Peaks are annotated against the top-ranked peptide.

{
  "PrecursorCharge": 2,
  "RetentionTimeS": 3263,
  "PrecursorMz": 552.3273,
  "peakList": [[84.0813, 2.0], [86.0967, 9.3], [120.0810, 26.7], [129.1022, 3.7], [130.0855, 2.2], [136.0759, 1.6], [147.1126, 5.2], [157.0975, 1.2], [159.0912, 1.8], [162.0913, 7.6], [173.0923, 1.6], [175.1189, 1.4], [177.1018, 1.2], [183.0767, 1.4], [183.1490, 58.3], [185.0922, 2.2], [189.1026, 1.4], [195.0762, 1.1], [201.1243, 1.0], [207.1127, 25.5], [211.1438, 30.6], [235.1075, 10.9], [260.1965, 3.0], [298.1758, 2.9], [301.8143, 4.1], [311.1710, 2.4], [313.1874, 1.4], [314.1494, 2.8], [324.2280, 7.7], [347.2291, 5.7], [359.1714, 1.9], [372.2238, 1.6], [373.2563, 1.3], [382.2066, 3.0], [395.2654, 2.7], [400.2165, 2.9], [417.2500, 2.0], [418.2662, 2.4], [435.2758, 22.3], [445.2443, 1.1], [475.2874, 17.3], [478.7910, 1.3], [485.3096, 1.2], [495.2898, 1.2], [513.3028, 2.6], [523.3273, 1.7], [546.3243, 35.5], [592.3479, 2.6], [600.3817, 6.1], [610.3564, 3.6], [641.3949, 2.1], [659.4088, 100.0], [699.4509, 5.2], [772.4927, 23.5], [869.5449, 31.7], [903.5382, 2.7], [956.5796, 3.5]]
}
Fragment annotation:
- 147.1126: y1
- 260.1965: y2
- 347.2291: y3
- 418.2662: y4
- 475.2874: y5
- 546.3243: y6
- 659.4088: y7
- 772.4927: y8
- 869.5449: y9
- 435.2758: y9++
- 956.5796: y10
- 478.7910: y10++
- 235.1075: b2
- 445.2443: b4
- 129.1022: y1-H2O
- 130.0855: y1-NH3
- 641.3949: y7-H2O
- 314.1494: b3-H2O
- 207.1127: a2
- 417.2500: a4
- 157.0975: internal SP-CO
- 183.1490: internal PI-CO
- 185.0922: internal SP
- 201.1243: internal SL
- 211.1438: internal PI
- 298.1758: internal SPI
- 313.1874: internal LAGA
- 324.2280: internal PIL
- 395.2654: internal PILA
- 523.3273: internal PILAGA
- 84.0813: immonium K-NH3
- 86.0967: immonium L/I
- 120.0810: immonium F
Match: FSPILAGASLK, probability 99%
Chemical formula: C52H86N12O14
Calculated mass: 1102.6386 Da
Matched intensity: 88%
Cleavages seen: 10 of 10
Protein match: Tr-type G domain-containing protein (SMACR_07367, A0A8S8ZKA0)
Location: 316-326
Species: Sordaria macrospora
Observed mass: 1102.640 Da
Probable second peptide in the scan: EAGFVNIVVR/2 at m/z 552.31, with y1 175.1189, y3 373.2563, y5 600.3817, y6 699.4509, y8 903.5382

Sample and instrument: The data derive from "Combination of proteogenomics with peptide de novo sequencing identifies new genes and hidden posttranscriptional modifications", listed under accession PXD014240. The origin of the sample is Sordaria macrospora. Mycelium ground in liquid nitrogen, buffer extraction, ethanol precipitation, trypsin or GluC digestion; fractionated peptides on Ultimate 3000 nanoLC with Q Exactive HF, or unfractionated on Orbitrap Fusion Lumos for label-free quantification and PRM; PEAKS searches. Experimental condition: strain: R19027 (wild type); genotype: wild type; genome: PRJNA391581; material: mycelium; time: 7 days; medium: BMM liquid medium; method: trypsin digestion, pH 8. Peptides were generated by digestion with trypsin.